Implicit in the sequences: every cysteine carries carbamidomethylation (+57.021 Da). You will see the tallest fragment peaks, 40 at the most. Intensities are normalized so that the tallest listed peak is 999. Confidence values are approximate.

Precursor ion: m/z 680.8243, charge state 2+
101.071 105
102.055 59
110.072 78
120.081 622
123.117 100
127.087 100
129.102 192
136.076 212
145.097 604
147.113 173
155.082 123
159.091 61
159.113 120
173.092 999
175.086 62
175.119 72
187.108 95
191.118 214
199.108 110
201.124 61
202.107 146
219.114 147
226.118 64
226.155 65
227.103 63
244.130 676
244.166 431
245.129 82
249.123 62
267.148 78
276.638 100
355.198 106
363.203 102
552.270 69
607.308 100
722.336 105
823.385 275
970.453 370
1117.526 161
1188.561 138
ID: TAAFFTDSFQ[+0.9840]PK, 95%
Modifications: deamidation on Q10
Matched intensity: 77%
Backbone bonds with an ion: 8 of 11
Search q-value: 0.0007
Precursor neutral mass: 1359.634 Da
Order not fixed by the main ion series: T1-A2, S8-Q10
Assigned peaks: 147.11 = y1 | 244.17 = y2 | 607.31 = y5 | 722.34 = y6 | 823.39 = y7 | 970.45 = y8 | 1117.53 = y9 | 1188.56 = y10 | 173.09 = b2 | 244.13 = b3 | 129.10 = y1-H2O | 226.16 = y2-H2O | 355.20 = y3-H2O | 155.08 = b2-H2O | 226.12 = b3-H2O | 145.10 = a2 | 191.12 = int(AF-CO) | 199.11 = int(Q[+0.9840]P-CO) | 219.11 = int(AF) | 227.10 = int(Q[+0.9840]P) | 249.12 = int(FT) | 120.08 = imm. F

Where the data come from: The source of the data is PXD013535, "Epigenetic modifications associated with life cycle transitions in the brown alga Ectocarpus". The material is from Ectocarpus siliculosus. Sample details: strain: Ec32; material: histones from isolated nuclei; extract: acid-extracted histones, SDS-PAGE gel band, protease digest. The digestion used trypsin. Precursors were fragmented using HCD; instrument: Q Exactive HF-X.